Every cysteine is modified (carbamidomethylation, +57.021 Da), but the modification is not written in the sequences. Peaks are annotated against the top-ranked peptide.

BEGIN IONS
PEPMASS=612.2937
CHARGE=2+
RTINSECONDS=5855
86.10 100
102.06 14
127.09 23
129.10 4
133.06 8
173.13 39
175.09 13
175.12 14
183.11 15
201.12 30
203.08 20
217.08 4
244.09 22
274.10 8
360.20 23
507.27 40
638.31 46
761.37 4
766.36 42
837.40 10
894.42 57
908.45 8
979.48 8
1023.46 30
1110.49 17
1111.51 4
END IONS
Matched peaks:
- 175.12: y(1)
- 360.20: y(3)
- 507.27: y(4)
- 638.31: y(5)
- 766.36: y(6)
- 837.40: y(7)
- 894.42: y(8)
- 1023.46: y(9)
- 1110.49: y(10)
- 201.12: b(2)
- 183.11: b(2)-H2O
- 173.13: a(2)
- 217.08: int. SE
- 274.10: int. SEG
- 86.10: imm L/I
- 102.06: imm E
Sequences that fit:
1. LSEGAQMFANR | very high
Modifications: none
Chemical formula: C51H82N16O17S
Theoretical neutral mass: 1222.5765 Da
Share of listed intensity explained: 81%
Cleavages seen: 9 of 10
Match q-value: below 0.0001

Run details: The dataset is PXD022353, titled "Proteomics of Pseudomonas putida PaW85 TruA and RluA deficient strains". The sample derives from Pseudomonas putida KT2440. The sample: strain: PaW85 (KT2440 isogenic); material: whole cells; genotype: rluA deletion; medium: M9 glucose + casamino acids; time: mid-log phase. The digestion used trypsin. Note that the instrument was LTQ Orbitrap XL.